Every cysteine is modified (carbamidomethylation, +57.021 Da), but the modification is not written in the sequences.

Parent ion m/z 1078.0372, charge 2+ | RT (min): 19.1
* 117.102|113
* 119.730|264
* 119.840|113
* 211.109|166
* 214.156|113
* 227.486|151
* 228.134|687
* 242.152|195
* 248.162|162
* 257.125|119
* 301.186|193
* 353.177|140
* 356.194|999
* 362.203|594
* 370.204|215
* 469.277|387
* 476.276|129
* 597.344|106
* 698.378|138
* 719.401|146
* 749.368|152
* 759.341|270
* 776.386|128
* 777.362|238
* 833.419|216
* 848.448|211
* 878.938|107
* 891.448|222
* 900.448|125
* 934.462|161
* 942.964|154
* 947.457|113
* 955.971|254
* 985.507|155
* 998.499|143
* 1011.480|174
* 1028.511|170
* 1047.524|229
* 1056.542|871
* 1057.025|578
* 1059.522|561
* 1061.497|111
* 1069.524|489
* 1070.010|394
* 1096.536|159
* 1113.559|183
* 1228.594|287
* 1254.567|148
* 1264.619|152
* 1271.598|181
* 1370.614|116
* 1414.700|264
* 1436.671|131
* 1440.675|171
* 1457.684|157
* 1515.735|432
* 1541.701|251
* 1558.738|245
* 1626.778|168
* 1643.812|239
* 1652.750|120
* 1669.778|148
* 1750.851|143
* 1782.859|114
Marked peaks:
| m/z | ion |
|---|---|
| 211.109 | b_2-17 |
| 214.156 | int(QL-28) |
| 228.134 | b_2 |
| 242.152 | int(QL) |
| 248.162 | y_2 |
| 257.125 | int(QQ) |
| 356.194 | b_3 |
| 362.203 | y_3 |
| 469.277 | b_4 |
| 597.344 | b_5 |
| 698.378 | b_6 |
| 719.401 | y_6 |
| 891.448 | y_8 |
| 900.448 | y_16^2+ |
| 955.971 | y_17-17^2+ |
| 1011.480 | y_9-17 |
| 1028.511 | y_9 |
| 1069.524 | parent-17^2+ |
| 1254.567 | y_11-17 |
| 1264.619 | b_11 |
| 1271.598 | y_11 |
| 1436.671 | b_13 |
| 1440.675 | y_13-17 |
| 1457.684 | y_13 |
| 1541.701 | y_14-17 |
| 1558.738 | y_14 |
| 1669.778 | y_15-17 |
| 1782.859 | y_16-17 |
Peptide call: VQQLQTSVDQHGDSLR[Deamidated]NTK [possible]; or VQQLQTSVDQHGDSLRN[Deamidated]TK [unlikely]
Taxon: Bos taurus | Observed mass: 2154.060 Da

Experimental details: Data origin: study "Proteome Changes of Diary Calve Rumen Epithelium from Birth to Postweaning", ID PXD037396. Taxonomy: Bos taurus. Recorded for this sample: strain: Holstein; material: rumen epithelium. The enzyme used for digestion was trypsin. Instrument: Q Exactive HF, HCD.